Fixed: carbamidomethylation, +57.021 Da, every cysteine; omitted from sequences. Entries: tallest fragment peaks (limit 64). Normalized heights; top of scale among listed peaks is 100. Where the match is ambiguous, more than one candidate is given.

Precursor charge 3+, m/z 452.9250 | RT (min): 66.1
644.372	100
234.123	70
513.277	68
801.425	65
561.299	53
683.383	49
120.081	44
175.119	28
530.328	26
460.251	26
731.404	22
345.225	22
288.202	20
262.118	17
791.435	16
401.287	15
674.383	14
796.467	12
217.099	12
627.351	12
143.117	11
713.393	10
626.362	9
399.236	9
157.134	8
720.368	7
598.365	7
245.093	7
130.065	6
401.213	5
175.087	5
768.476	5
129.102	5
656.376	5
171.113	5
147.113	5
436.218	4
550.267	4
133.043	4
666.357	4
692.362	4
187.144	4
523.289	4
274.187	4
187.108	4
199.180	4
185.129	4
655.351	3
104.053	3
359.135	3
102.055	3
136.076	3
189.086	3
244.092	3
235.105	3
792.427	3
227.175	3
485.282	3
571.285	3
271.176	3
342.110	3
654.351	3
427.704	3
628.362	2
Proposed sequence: RLENLGLTDAVR (99%)
Formula: C57H101N19O19; Monoisotopic mass: 1355.7521 Da; Precursor mass error: +0.8 ppm; Bonds covered: 9 of 11; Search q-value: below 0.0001; Residues the ladder does not order: R1-E3
Peak labels:
102.055  immonium E
175.119  y1
274.187  y2
345.225  y3
399.236  b3
460.251  y4
485.282  a4
513.277  b4
561.299  y5
598.365  a5
626.362  b5
656.376  y6-H2O
666.357  b6-NH3
674.383  y6
683.383  b6
713.393  y7-H2O
731.404  y7
768.476  a7
796.467  b7

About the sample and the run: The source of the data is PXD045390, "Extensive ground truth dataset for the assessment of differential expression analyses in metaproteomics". The proteins were cleaved with trypsin. Instrument: Orbitrap Exploris 480 (fragmentation by HCD).